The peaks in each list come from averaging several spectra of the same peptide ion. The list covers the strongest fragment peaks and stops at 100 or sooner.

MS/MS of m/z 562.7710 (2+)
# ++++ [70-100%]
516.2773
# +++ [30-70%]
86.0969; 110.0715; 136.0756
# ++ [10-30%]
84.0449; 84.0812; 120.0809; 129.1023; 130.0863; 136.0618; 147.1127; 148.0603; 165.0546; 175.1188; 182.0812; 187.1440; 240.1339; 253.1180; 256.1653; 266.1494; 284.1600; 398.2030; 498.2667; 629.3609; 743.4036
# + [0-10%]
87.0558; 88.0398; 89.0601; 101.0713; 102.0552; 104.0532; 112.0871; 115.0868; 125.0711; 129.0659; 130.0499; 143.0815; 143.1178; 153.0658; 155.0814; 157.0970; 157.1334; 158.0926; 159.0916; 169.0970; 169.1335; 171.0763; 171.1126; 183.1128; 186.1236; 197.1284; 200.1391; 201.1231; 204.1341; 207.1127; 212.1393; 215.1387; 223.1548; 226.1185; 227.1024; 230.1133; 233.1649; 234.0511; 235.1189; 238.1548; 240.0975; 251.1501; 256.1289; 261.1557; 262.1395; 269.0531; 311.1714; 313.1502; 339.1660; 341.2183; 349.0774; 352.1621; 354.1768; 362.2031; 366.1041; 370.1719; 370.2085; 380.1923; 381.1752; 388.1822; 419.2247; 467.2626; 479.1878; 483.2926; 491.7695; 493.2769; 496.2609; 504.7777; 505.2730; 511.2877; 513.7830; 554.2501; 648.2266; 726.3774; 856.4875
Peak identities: 147.1127: y1+, 204.1341: y2+, 261.1557: y3+, 362.2031: y4+, 419.2247: y5+, 516.2773: y6+, 629.3609: y7+, 743.4036: y8+, 856.4875: y9+, 269.0531: b2+, 129.1023: y1-H2O+, 130.0863: y1-NH3+, 186.1236: y2-H2O+, 498.2667: y6-H2O+, 726.3774: y8-NH3+, 171.0763: b2-H3PO4+, 284.1600: b3-H3PO4+, 398.2030: b4-H3PO4+, 511.2877: b5-H3PO4+, 513.7830: prec-H3PO4++, 256.1289: int(PGT), 313.1502: int(PGTG), 341.2183: int(LNI), 370.1719: int(PGTGG), 84.0812: immonium K-NH3, 86.0969: immonium L/I, 87.0558: immonium N
Top candidate: ST[+79.9663]LNIPGTGGK (0.60); S[+79.9663]TLNIPGTGGK (0.35)
Source protein: Translation initiation factor IF-2 (infB, P0A705)
Position in protein: 67-77
Organism: Escherichia coli

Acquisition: Sample origin: Escherichia coli. Fragmentation was carried out by HCD.